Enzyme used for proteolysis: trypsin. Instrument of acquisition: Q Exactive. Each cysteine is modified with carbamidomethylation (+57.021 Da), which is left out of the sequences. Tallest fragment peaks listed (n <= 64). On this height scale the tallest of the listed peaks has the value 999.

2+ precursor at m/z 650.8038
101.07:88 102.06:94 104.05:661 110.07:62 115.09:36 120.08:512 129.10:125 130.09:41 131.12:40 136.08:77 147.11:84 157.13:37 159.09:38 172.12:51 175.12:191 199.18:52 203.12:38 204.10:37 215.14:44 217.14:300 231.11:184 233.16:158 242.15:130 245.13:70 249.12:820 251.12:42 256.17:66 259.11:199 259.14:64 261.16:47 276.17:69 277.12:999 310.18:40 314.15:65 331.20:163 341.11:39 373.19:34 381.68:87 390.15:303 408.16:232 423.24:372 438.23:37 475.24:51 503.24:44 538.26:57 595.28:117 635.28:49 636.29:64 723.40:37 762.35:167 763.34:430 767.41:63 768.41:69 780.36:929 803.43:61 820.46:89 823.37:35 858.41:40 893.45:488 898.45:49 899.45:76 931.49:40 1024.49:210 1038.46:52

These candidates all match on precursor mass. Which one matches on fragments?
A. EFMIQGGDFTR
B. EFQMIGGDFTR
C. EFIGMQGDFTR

Select A (EFMIQGGDFTR).

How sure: very high, 99%
Annotated peaks: Q immonium (101.07), a1 (102.06), M immonium (104.05), F immonium (120.08), y1 (175.12), int(MI-CO) (217.14), int(IQ) (242.15), int(MI) (245.13), a2 (249.12), b2-H2O (259.11), y2-NH3 (259.14), y2 (276.17), b2 (277.12), int(MIQ) (373.19), y7-H2O²⁺ (381.68), b3-H2O (390.15), b3 (408.16), y3 (423.24), y4 (538.26), y5 (595.28), y6-NH3 (635.28), y7-H2O (762.35), b7 (763.34), y7 (780.36), y8 (893.45), y9 (1024.49)